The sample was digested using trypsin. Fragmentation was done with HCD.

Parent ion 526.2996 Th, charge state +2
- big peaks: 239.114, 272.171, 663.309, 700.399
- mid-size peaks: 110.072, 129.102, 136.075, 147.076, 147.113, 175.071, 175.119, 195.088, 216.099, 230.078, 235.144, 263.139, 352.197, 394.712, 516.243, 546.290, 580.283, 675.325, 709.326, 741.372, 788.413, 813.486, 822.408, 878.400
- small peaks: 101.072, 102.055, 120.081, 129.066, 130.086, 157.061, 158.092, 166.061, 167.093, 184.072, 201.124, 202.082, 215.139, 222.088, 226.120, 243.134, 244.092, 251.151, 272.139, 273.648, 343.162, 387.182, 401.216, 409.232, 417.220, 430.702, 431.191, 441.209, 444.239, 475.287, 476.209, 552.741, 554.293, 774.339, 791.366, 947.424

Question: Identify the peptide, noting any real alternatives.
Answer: THIPQTNLK
ID confidence: 98%
Runners-up: none in contention

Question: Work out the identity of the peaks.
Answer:
101.072	imm Q
110.072	imm H
129.102	y(1)-H2O
130.086	y(1)-NH3
147.113	y(1)
239.114	b(2)
352.197	b(3)
441.209	int(PQTN)
444.239	b(8)-H2O++
475.287	y(4)
554.293	int(PQTNL)
700.399	y(6)
813.486	y(7)
Probably co-isolated: SSSQFDEPR (2+, m/z 526.74): b(2) 175.071, y(1) 175.119, y(2) 272.171, y(3) 401.216, y(4) 516.243, y(5) 663.309, y(6) 791.366, y(7) 878.400